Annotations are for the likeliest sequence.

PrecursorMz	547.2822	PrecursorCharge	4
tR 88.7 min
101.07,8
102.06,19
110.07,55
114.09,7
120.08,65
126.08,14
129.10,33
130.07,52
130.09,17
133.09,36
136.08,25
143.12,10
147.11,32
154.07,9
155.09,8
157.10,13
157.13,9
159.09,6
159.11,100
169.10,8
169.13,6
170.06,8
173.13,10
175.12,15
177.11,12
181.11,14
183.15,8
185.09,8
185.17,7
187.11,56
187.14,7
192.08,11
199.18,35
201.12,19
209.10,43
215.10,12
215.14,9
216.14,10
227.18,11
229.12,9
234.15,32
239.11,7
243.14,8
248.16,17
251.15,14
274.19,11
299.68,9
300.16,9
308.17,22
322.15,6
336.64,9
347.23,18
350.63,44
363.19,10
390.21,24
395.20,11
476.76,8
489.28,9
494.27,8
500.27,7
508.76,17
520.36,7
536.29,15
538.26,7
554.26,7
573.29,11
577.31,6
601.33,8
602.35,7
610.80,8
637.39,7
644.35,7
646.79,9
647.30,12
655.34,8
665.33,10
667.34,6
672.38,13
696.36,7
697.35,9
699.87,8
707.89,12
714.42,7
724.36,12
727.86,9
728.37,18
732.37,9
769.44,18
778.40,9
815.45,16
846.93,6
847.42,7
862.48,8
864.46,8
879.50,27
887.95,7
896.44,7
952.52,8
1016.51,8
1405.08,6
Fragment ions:
102.06: imm(E)
110.07: imm(H)
120.08: imm(F)
159.11: a2
169.10: b2-H2O
175.12: y1
187.11: b2
300.16: int(ADL)
308.17: int(VAH)
322.15: y2
395.20: b4
476.76: y8-CH4SO^2
494.27: b5
508.76: y8^2
536.29: y4
573.29: y9-H2O^2
577.31: b6-H2O
601.33: y5-CH4SO
665.33: y5
667.34: y17^3
696.36: y11^2
714.42: y6-CH4SO
724.36: b7
778.40: y6
846.93: y14^2
887.95: y15-NH3^2
896.44: y15^2
952.52: y8-CH4SO
1016.51: y8
First choice: SVAHVTEADLFHTIETLM(ox)R (confidence 99%)
Formula: C95H152N26O31S
Intensity explained: 35%
Bonds covered: 11 of 18

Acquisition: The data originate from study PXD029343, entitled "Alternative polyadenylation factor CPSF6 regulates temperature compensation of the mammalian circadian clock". The biological source of the sample is Homo sapiens. Enzyme: trypsin. These are HCD spectra acquired on Q Exactive HF.